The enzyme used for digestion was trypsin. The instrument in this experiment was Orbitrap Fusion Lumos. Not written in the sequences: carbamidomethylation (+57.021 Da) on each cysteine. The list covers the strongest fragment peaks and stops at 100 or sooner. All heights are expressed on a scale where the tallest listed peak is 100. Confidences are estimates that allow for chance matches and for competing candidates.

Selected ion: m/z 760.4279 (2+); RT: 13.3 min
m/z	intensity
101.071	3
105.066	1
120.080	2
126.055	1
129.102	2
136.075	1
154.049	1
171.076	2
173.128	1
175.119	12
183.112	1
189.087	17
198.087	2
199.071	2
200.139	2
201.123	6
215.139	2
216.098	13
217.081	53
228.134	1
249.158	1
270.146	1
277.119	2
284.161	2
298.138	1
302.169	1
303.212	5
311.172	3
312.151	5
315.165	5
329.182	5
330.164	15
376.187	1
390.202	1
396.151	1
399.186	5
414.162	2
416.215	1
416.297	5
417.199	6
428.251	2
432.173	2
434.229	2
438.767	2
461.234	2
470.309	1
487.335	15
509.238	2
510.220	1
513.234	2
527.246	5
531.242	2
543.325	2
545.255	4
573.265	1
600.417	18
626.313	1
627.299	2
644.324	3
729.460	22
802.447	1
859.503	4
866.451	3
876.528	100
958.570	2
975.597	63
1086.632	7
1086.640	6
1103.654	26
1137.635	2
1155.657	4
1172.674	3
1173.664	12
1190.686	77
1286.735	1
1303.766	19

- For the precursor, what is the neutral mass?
  Subtract 1.00728 from the m/z and multiply the result by 2: 1518.841 Da.

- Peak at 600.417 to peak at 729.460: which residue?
  The interval measures 129.043 and matches glutamate (E), residue mass 129.043.

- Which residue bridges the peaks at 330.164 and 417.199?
  A residue mass of 87.032, that of serine (S), matches the observed gap of 87.035.

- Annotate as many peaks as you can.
  y1	175.119
y2	303.212
y3	416.297
y4	487.335
y5	600.417
y6	729.460
y7	876.528
y7²⁺	438.767
y8	975.597
y9	1103.654
y10	1190.686
y11	1303.766
b2	217.081
b3	330.164
b4	417.199
b5	545.255
b6	644.324
y4-NH3	470.309
y7-NH3	859.503
y8-NH3	958.570
y9-NH3	1086.632
y9-H2O²⁺	543.325
y10-H2O	1172.674
y10-NH3	1173.664
y11-NH3	1286.735
b2-H2O	199.071
b3-H2O	312.151
b4-H2O	399.186
b5-H2O	527.246
b6-H2O	626.313
b6-NH3	627.299
a2	189.087
a3	302.169
internal IS-CO	173.128
internal IS-H2O	183.112
internal SQ-H2O	198.087
internal QV-CO	200.139
internal IS	201.123
internal SQ	216.098
internal QV	228.134
internal FE	277.119
internal ISQ-H2O	311.172
internal SQV	315.165
internal ISQ	329.182
internal VFE	376.187
internal FEI	390.202
internal ISQV	428.251
immonium Q	101.071
immonium F	120.080

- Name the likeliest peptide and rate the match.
  * SEISQVFEIALKR | 0.99

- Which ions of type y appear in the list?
  y1, y2, y3, y4, y5, y6, y7, y8, y9, y10 and y11.

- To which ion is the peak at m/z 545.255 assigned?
  What appears at m/z 545.255 is b5, namely the first 5 residues (SEISQ), charge 1+.

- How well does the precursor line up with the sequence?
  Calculated m/z 760.4276 implies an error of +0.4 ppm.

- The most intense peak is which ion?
  m/z 876.528: y7, the last 7 residues (FEIALKR), charge 1+.